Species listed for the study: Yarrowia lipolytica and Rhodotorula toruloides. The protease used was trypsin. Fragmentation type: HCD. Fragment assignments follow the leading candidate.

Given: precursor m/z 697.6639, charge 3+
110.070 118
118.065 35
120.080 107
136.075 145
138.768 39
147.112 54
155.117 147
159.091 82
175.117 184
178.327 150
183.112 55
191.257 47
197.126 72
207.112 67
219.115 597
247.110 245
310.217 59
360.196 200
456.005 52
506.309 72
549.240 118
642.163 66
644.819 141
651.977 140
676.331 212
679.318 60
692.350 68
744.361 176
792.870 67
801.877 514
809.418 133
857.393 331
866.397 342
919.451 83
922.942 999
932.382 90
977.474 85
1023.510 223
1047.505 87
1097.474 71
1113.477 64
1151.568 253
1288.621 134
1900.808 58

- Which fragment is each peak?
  [(175.117, "y1 +R"), (506.309, "y4 +LAF"), (809.418, "y7 +SSE"), (1023.510, "y9 +VD"), (1151.568, "y10 +Q"), (1288.621, "y11 +H"), (644.819, "y11^2+"), (744.361, "y14^2+ +GAA"), (801.877, "y15^2+ +D"), (866.397, "y16^2+ +E"), (922.942, "y17^2+ +L"), (247.110, "b2 +M(ox)V"), (360.196, "b3 +L"), (792.870, "y15-18^2+"), (857.393, "y16-18^2+"), (183.112, "b2-64"), (219.115, "a2"), (676.331, "precursor-64^3+"), (110.070, "imm(H)"), (120.080, "imm(F)")]

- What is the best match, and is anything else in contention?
  M(ox)VLEDGAAHQVDSSELAFR
Probability correct: 99%

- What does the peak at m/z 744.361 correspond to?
  The peak at m/z 744.361 is assigned to y14^2+, which represents the last 14 residues (GAAHQVDSSELAFR), charge 2+.

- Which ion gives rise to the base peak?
  What appears at m/z 922.942 is y17^2+, namely the last 17 residues (LEDGAAHQVDSSELAFR), charge 2+.

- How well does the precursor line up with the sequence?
  The mass error is -1.9 ppm, as the calculated m/z is 697.6652.